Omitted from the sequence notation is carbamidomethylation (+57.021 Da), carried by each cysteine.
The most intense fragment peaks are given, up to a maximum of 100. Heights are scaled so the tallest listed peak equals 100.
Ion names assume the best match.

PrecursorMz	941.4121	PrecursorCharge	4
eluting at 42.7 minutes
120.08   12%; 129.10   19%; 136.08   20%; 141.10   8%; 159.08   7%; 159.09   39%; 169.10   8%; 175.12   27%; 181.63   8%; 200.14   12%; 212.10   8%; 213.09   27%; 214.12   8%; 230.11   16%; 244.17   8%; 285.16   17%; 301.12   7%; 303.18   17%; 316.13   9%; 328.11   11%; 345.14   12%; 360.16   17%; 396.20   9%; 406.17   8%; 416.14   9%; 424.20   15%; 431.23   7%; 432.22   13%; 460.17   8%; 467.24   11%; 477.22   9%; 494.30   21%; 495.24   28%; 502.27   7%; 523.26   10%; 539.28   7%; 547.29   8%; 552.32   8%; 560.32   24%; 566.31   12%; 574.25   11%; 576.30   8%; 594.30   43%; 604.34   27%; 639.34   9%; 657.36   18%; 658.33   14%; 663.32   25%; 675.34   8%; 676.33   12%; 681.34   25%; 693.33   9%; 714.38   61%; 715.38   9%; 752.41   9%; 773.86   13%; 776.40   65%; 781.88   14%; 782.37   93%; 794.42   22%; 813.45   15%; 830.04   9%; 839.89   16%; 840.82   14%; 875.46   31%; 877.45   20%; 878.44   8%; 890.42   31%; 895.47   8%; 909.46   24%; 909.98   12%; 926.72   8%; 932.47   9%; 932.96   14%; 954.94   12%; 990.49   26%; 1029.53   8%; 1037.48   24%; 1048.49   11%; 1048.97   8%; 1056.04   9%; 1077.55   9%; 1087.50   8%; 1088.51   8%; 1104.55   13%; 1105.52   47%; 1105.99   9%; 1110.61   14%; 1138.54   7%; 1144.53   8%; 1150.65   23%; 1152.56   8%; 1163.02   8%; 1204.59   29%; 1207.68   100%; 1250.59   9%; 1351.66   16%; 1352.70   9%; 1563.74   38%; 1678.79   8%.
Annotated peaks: y1 +R 175.12, y2 +Q 303.18, y3 +E 432.22, y4 +K 560.32, y6 +SE 776.40, y7 +V 875.46, y8 +D 990.49, y9 +N[Deamidated] 1105.52, y10 +V 1204.59, y11 +F 1351.66, y11²⁺ 676.33, y13 +PD 1563.74, y13²⁺ 782.37, y14 +D 1678.79, y14²⁺ 839.89, y15²⁺ +T 890.42, y16²⁺ +E 954.94, y19²⁺ +DDW 1163.02, b2 +AS 159.08, b3 +A 230.11, b5 +GH 424.20, b6 +A 495.24, b7 +V 594.30, b8 +S 681.34, b9 +I 794.42, b10 +T 895.47, b12 +QD 1138.54, y9-H2O 1087.50, y9-NH3 1088.51, y13-NH3²⁺ 773.86, b3-H2O 212.10, b6-H2O 477.22, b7-H2O 576.30, b8-H2O 663.32, b10-H2O 877.45, a6 467.24, a7 566.31, internal-DP 213.09, internal-DGGA 301.12, internal-WE 316.13, internal-DPD 328.11, internal-TQD 345.14, internal-PDF 360.16, internal-TQDD 460.17, imm F 120.08, imm W 159.09
Sequence: ASAGHAVSITQDDGGADDWETDPDFVN[Deamidated]DVSEKEQR [secure, 98%]
PTMs: deamidation on N27 | Formula: C156H232N44O65 | Monoisotopic mass: 3761.6201 Da | Mass error: -0.2 ppm | Matched intensity: 55% | Bond coverage: 24 of 34 | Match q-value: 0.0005 | Protein's organism: Mus musculus | Measured neutral mass: 3761.619 Da | Residues whose order the peaks leave open: A1-S2, G4-H5, Q11-D12, D13-A16, D17-W19, P23-D24, S30-E31

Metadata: The sample comes from Mus musculus. The proteins had been digested by trypsin. Instrument = Orbitrap Eclipse; fragmentation = HCD.